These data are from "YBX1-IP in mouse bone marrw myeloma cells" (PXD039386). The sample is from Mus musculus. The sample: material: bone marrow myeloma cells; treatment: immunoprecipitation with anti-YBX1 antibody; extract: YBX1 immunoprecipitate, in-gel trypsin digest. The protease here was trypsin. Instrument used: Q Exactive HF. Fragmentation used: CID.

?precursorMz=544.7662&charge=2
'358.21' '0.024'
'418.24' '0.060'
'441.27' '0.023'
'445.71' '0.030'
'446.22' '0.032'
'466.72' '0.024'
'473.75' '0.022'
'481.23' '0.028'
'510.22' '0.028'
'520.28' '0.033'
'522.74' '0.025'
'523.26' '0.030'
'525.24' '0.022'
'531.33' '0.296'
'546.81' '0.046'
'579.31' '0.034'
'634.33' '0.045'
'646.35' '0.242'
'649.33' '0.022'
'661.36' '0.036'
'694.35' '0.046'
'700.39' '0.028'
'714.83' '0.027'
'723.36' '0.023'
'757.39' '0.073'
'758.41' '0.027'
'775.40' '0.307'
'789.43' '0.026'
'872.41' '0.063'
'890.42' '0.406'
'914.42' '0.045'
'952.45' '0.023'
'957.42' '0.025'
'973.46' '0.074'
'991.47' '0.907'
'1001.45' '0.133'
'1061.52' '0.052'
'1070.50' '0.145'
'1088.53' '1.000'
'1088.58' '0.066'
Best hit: PTDEDLKDR
Confidence: 0.99
PTMs: none | Chemical formula: C44H73N13O19 | Calculated mass: 1087.5146 Da | Precursor error: +3.0 ppm | Bond coverage: 7 of 8 | Source protein: Heterogeneous nuclear ribonucleoprotein U-like protein 1 (Hnrnpul1, Q8VDM6) | Location: 534-542 | Cleavage: one end was not made by the enzyme
Matched peaks: 418.24 (y3); 531.33 (y4); 646.35 (y5); 775.40 (y6); 890.42 (y7); 445.71 (y7^2+); 991.47 (y8); 914.42 (b8); 757.39 (y6-H2O); 872.41 (y7-H2O); 973.46 (y8-H2O); 1088.53 (parent)